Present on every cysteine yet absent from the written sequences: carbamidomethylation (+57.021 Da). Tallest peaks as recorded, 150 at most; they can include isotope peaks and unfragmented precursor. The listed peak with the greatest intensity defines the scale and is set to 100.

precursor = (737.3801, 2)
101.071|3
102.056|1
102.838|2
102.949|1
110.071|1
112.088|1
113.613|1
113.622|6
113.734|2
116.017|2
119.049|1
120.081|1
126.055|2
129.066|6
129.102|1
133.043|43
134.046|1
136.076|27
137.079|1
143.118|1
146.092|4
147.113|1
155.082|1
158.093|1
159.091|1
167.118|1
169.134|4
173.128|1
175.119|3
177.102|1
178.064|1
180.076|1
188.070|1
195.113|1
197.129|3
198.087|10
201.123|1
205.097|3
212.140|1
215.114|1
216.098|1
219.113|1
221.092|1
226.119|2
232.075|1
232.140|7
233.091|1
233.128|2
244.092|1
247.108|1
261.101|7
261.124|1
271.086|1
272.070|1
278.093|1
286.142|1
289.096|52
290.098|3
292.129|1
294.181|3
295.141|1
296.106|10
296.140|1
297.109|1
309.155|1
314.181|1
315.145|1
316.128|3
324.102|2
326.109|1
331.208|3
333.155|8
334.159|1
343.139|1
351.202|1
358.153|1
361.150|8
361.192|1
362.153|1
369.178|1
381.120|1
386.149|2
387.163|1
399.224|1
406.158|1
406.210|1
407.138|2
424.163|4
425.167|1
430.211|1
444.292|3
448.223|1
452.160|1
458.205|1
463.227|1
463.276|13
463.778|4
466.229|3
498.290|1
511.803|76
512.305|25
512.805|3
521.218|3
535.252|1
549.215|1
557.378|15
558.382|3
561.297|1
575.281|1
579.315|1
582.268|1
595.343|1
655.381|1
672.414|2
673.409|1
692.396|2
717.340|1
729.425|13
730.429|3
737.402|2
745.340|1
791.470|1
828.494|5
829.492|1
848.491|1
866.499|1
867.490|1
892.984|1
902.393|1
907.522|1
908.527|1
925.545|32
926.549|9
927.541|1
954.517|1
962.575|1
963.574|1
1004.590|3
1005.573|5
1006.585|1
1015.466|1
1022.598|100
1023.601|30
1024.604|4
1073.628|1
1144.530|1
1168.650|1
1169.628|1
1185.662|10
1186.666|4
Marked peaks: 101.071 is a2, 112.088 is immonium R-NH3, 129.066 is b2, 133.043 is immonium C(cam), 134.046 is immonium C(cam) iso1, 136.076 is immonium Y, 137.079 is immonium Y iso1, 158.093 is y1-NH3, 167.118 is internal PP-CO, 169.134 is internal PV-CO, 175.119 is y1, 195.113 is internal PP, 197.129 is internal PV, 215.114 is y2-NH3, 232.075 is internal AC, 232.140 is y2, 233.128 is internal YP-CO, 261.101 is a3, 261.124 is internal YP, 271.086 is b3-H2O, 286.142 is internal GDL, 289.096 is b3, 290.098 is b3 iso1, 294.181 is internal PPV, 296.106 is internal CY-CO, 297.109 is internal CY-CO iso1, 314.181 is y3-NH3, 324.102 is internal CY, 331.208 is y3, 351.202 is internal PPVG, 369.178 is internal PVGD, 399.224 is internal GDLL, 424.163 is a4, 425.167 is a4 iso1, 444.292 is y4, 452.160 is b4, 463.276 is y9^2+, 463.778 is y9^2+ iso1, 466.229 is internal PPVGD, 511.803 is y10^2+, 512.305 is y10^2+ iso1, 512.805 is y10^2+ iso2, 521.218 is a5, 549.215 is b5, 557.378 is y5, 558.382 is y5 iso1, 579.315 is internal PPVGDL, 595.343 is internal PVGDLL, 655.381 is y6-NH3, 717.340 is a7, 729.425 is y7, 730.429 is y7 iso1, 745.340 is b7, 828.494 is y8, 829.492 is y8 iso1, 908.527 is y9-NH3, 925.545 is y9, 926.549 is y9 iso1, 1004.590 is y10-H2O, 1005.573 is y10-NH3, 1006.585 is y10-NH3 iso1, 1022.598 is y10, 1023.601 is y10 iso1, 1024.604 is y10 iso2, 1185.662 is y11, 1186.666 is y11 iso1
Potential peptides: {"GACYPPVGDLLVGR": 0.99}
Elemental formula: C65H104N18O19S
Intensity explained: 85%
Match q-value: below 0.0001
Order not fixed by the main ion series: G1-A2, G8-D9

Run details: Origin (species): Homo sapiens. Recorded for this sample: material: tumor tissue; clinical group: papillary craniopharyngioma. The digest was prepared with trypsin. The instrument was Q Exactive Plus, and the fragmentation method was HCD.